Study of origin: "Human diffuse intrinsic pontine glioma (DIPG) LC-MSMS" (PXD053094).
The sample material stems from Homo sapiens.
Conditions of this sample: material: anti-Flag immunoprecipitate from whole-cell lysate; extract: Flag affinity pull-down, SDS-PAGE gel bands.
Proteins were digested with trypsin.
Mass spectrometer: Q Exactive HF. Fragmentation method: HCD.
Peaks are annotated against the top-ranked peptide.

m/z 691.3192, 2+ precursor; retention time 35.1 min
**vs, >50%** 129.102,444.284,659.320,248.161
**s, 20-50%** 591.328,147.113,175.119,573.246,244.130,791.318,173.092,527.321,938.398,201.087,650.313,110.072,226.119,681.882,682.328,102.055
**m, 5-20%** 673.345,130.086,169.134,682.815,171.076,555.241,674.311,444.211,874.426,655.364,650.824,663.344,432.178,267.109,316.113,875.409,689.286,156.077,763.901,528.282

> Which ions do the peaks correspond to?
102.055  immonium E
129.102  y1-H2O
130.086  y1-NH3
147.113  y1
173.092  a2
201.087  b2
248.161  y2
316.113  b3
444.211  b4
444.284  y4
527.321  y5-CH4SO
555.241  b5-H2O
573.246  b5
591.328  y5
659.320  prec-CH4SO 2+
682.815  prec-NH3 2+
791.318  b6
874.426  y7-CH4SO

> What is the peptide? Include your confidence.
{"AEDKEW(diox)M(ox)PVTK": "high"}